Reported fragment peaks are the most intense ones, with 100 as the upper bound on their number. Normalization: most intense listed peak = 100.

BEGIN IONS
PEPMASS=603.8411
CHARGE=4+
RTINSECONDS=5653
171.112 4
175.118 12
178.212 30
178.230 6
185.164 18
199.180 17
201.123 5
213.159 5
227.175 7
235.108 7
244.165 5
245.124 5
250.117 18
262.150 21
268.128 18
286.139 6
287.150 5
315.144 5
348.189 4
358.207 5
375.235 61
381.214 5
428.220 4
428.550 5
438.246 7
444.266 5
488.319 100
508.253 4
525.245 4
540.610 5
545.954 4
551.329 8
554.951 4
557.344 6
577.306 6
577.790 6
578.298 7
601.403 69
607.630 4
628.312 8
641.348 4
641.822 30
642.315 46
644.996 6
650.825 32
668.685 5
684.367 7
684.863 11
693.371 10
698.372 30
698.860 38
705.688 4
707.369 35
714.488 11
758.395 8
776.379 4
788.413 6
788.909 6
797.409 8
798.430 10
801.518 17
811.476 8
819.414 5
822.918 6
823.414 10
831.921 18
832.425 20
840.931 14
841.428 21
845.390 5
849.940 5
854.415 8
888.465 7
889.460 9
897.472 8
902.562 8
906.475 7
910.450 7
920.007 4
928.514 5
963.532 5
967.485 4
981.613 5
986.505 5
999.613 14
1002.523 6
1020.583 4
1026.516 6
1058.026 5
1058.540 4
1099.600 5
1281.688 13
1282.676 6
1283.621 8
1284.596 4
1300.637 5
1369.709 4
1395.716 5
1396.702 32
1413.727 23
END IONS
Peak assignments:
mz,ion
175.118,y1 +R
262.150,y2 +S
375.235,y3 +L
488.319,y4 +I
601.403,y5 +L
714.488,y6 +L
801.518,y7 +S
902.562,y8 +T
999.613,y9 +P
315.144,b2 +QW
906.475,b7
1300.637,b10 +HQE
650.825,b10(2+)
1413.727,b11 +I
707.369,b11(2+)
849.940,b14(2+) +PTS
245.124,y2-NH3
358.207,y3-NH3
981.613,y9-H2O
525.245,b4-H2O
776.379,b6-NH3
888.465,b7-H2O
889.460,b7-NH3
1026.516,b8-NH3
577.790,b9-NH3(2+)
1283.621,b10-NH3
641.822,b10-H2O(2+)
642.315,b10-NH3(2+)
1395.716,b11-H2O
1396.702,b11-NH3
698.860,b11-NH3(2+)
797.409,b13-H2O(2+)
840.931,b14-H2O(2+)
841.428,b14-NH3(2+)
897.472,b15-H2O(2+)
287.150,a2
199.180,int(LL-CO)
201.123,int(SL)
227.175,int(LL)
268.128,int(PTS-H2O)
286.139,int(PTS)
508.253,int(LHQE)
ID: QWLDLHLHQEIPTSLLILSR, very high, 99%
Mods: none
Formula: C111H178N30O30
Calculated mass: 2411.3325 Da
Precursor error: +1.2 ppm
Measured neutral mass: 2411.335 Da
Residues the ladder does not order: Q1-W2, L3-L7, H8-E10

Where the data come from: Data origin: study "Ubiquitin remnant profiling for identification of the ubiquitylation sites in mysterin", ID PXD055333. In terms of species, the sample is from Homo sapiens. Conditions of this sample: strain: HEK293T; material: cells; genotype: mysterin RING finger and RZ finger mutant (H4014N/H4509A) overexpression; extract: K-ε-GG ubiquitin remnant peptide enrichment. Enzymatic digestion was performed using trypsin. The mass spectrometer used was Orbitrap Fusion Lumos, with HCD as the fragmentation method.